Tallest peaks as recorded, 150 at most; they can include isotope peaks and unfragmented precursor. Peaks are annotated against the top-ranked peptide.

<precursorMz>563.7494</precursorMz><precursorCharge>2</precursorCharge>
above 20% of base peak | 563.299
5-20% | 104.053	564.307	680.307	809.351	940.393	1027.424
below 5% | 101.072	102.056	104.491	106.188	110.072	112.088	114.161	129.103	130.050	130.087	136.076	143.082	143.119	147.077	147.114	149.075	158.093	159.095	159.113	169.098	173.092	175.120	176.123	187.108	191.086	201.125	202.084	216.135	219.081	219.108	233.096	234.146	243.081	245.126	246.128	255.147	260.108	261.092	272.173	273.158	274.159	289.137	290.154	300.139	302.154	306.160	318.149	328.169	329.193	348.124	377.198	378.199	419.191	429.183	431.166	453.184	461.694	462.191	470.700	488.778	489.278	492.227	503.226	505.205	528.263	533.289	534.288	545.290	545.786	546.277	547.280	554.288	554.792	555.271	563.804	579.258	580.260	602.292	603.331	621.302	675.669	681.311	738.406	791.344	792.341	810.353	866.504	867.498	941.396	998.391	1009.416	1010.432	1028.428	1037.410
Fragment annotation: y1+ +R at 175.120; y2+ +M at 306.160; y3+ +A at 377.198; y4+ +D at 492.227; y5+ +S at 579.258; y6+ +T at 680.307; y7+ +E at 809.351; y8+ +M at 940.393; y8++ at 470.700; y9+ +S at 1027.424; b2+ +VS at 187.108; b3+ +M at 318.149; y1-NH3+ at 158.093; y2-NH3+ at 289.137; y7-H2O+ at 791.344; y8-H2O++ at 461.694; y9-H2O+ at 1009.416; y9-H2O++ at 505.205; b2-H2O+ at 169.098; b3-H2O+ at 300.139; b4-H2O+ at 429.183; a2+ at 159.113; a3+ at 290.154; internal SM-CO at 191.086; internal SM at 219.081; internal ME-CO at 233.096; internal ME-H2O at 243.081; internal ME at 261.092; internal SME at 348.124; immonium E at 102.056; immonium M at 104.053; immonium R-NH3 at 112.088; y1+ iso1 at 176.123; y3+ iso1 at 378.199; y8-H2O++ iso1 at 462.191; y5+ iso1 at 580.260; y6+ iso1 at 681.311; y7-H2O+ iso1 at 792.341; y7+ iso1 at 810.353; y8+ iso1 at 941.396; y9+ iso1 at 1028.428
Peptide matches:
* VSMETSDAMR - almost certain, 99%
Modified residues: none
Formula: C43H75N13O18S2
Calculated monoisotopic mass: 1125.4794 Da
Precursor mass error: +4.3 ppm
Intensity explained: 35%
Backbone bonds with an ion: 9 of 9
Measured neutral mass: 1125.484 Da
Order not shown by the fragments: none

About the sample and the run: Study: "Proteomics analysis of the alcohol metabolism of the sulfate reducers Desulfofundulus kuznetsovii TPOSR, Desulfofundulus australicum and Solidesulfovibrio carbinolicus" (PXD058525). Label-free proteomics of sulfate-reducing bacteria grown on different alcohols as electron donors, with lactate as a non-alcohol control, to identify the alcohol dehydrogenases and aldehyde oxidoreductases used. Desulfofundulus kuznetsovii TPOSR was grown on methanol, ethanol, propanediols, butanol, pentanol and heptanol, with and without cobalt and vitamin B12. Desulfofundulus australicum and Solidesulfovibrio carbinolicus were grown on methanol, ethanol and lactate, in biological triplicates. The proteins were cleaved with trypsin. Instrument = Orbitrap Exploris 480; fragmentation = HCD.